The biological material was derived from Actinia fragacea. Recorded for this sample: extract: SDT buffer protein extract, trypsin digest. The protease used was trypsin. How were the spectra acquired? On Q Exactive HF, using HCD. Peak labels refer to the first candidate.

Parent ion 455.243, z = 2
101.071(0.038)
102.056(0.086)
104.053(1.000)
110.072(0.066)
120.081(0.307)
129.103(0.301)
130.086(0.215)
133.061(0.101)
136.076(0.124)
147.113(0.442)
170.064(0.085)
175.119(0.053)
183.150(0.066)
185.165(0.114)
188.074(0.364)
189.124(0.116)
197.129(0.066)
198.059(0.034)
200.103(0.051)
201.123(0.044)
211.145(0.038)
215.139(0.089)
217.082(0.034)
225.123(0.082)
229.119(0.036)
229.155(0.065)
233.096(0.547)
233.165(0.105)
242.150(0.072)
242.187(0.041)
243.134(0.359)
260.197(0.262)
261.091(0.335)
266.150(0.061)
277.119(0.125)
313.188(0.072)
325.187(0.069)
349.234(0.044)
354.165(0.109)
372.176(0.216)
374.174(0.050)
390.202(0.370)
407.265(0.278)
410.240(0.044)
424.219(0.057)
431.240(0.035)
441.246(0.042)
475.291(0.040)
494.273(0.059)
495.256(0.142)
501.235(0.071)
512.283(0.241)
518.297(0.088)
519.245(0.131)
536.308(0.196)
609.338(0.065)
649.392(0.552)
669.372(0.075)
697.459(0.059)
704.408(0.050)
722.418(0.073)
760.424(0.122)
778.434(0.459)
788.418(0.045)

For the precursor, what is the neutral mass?
Multiplying (m/z − 1.00728) by 2 gives a neutral mass of 908.471 Da.

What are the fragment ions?
y1 +K at 147.113 | y2 +I at 260.197 | y3 +F at 407.265 | y4 +E at 536.308 | y5 +L at 649.392 | y6 +E at 778.434 | b2 +ME at 261.091 | b3 +L at 374.174 | y1-H2O at 129.103 | y1-NH3 at 130.086 | y2-H2O at 242.187 | y4-H2O at 518.297 | y6-H2O at 760.424 | a2 at 233.096 | internal EL-CO at 215.139 | internal EL-H2O at 225.123 | internal EL at 243.134 | internal EF at 277.119 | internal ELE-H2O at 354.165 | internal ELE at 372.176 | internal LEF at 390.202 | internal ELEF at 519.245 | E immonium at 102.056 | M immonium at 104.053 | F immonium at 120.081

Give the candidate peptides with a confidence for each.
MELEFIK [firm, 99%]

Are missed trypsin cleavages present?
Zero missed sites.

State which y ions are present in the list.
y1, y2, y3, y4, y5 and y6.